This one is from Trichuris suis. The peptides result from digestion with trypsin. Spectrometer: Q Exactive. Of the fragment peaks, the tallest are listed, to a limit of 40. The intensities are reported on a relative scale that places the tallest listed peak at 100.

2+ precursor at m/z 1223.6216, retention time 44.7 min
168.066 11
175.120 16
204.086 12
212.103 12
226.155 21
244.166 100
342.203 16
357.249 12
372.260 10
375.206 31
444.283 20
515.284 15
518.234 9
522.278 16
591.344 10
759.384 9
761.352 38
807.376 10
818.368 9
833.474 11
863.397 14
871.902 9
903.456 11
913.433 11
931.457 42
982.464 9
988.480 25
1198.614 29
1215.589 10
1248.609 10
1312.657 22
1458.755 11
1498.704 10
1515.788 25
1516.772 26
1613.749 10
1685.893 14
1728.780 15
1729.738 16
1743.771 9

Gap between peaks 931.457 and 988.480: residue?
The observed gap, 57.023, agrees with the residue mass of glycine (G), 57.021.

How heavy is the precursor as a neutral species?
Applying (m/z − 1.00728) × 2 yields 2445.229 Da.

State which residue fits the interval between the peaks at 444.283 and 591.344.
The gap equals 147.061 and corresponds to phenylalanine (F), which has a residue mass of 147.068.

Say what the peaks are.
mz,ion
244.166,y(2)
357.249,y(3)
444.283,y(4)
591.344,y(5)
833.474,y(7)
1248.609,y(10)
1458.755,y(12)
1515.788,y(13)
1685.893,y(15)
515.284,b(5)
761.352,b(7)
818.368,b(8)
931.457,b(9)
988.480,b(10)
1198.614,b(12)
1312.657,b(13)
1613.749,b(15)
807.376,b(15)²⁺
871.902,b(16)²⁺
226.155,y(2)-H2O
913.433,b(9)-H2O
863.397,b(16)-NH3²⁺
903.456,a(9)

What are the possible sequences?
1) KGTIN(deam)MDGLGPINWDELFSLPK	95%

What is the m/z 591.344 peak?
Assignment for m/z 591.344: y(5), i.e. the last 5 residues (FSLPK), charge 1+.

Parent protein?
phosphoenolpyruvate carboxykinase (GTP) (M513_02015, A0A085MIT4), residues 594 to 615.

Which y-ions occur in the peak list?
y2, y3, y4, y5, y7, y10, y12, y13 and y15.